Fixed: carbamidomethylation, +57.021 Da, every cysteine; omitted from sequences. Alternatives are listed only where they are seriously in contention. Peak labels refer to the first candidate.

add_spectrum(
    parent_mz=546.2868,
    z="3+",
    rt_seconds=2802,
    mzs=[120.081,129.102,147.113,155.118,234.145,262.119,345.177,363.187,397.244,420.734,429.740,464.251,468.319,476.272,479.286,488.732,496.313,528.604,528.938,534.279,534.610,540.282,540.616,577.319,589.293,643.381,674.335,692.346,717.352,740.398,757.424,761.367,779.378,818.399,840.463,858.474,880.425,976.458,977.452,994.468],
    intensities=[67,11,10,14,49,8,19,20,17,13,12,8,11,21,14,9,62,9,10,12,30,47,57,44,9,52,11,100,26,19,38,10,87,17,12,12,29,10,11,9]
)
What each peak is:
- 147.113: y1
- 234.145: y2
- 363.187: y3
- 476.272: y4
- 577.319: y5
- 692.346: y6
- 779.378: y7
- 880.425: y8
- 994.468: y9
- 155.118: b1
- 397.244: b3
- 496.313: b4
- 643.381: b5
- 757.424: b6
- 858.474: b7
- 429.740: b7²⁺
- 129.102: y1-H2O
- 345.177: y3-H2O
- 674.335: y6-H2O
- 761.367: y7-H2O
- 976.458: y9-H2O
- 488.732: y9-H2O²⁺
- 479.286: b4-NH3
- 740.398: b6-NH3
- 840.463: b7-H2O
- 420.734: b7-H2O²⁺
- 464.251: b8-H2O²⁺
- 468.319: a4
- 540.282: precursor-H2O³⁺
- 262.119: internal FN
- 120.081: immonium F
- 540.616: precursor-H2O³⁺ iso1
- 977.452: y9-H2O iso1
Suggested sequence: (+26.02)-KLEVFNTSDTLESK, good
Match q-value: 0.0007
Organism: Caenorhabditis elegans
Residues whose order the peaks leave open: L2-E3

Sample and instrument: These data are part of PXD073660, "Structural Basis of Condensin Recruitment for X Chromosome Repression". The origin of the sample is Caenorhabditis elegans. Conditions of this sample: treatment: BS3 cross-linking; dose: 0.5 mM BS3; extract: in-gel trypsin digest of cross-linked bands. Digestion: trypsin. Spectrometer: Orbitrap Ascend.